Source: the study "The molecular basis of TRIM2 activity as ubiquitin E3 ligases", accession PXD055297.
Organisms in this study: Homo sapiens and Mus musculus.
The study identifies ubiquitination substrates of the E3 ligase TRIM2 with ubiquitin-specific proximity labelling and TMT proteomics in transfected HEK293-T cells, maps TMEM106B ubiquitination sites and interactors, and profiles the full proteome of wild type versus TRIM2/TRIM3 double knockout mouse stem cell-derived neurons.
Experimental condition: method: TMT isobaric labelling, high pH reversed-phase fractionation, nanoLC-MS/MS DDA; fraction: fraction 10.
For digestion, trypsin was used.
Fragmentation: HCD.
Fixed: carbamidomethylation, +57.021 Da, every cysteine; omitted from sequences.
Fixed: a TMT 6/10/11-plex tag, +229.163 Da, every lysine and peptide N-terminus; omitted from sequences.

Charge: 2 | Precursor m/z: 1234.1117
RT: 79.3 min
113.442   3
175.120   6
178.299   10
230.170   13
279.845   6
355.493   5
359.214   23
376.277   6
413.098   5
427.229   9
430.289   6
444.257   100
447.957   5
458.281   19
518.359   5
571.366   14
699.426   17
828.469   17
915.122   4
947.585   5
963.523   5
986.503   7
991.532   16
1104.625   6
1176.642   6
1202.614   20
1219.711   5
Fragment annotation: 444.26 -> y4, 359.21 -> b1, 458.28 -> b2, 699.43 -> b4, 828.47 -> b5, 991.53 -> b6, 571.37 -> b3, 230.17 -> tag ion, 427.23 -> y4-NH3, 175.12 -> y1, 430.29 -> a2, 1104.63 -> b7
Proposed peptide: EVLQEYIAGADTIM(ox)EDPATR
Match probability: 90%
Formula: C103[13C]4H172N25[15N]O38S
Theoretical neutral mass: 2466.2151 Da
Error: -2.5 ppm
Share of listed intensity explained: 72%
Cleavages seen: 9 of 19
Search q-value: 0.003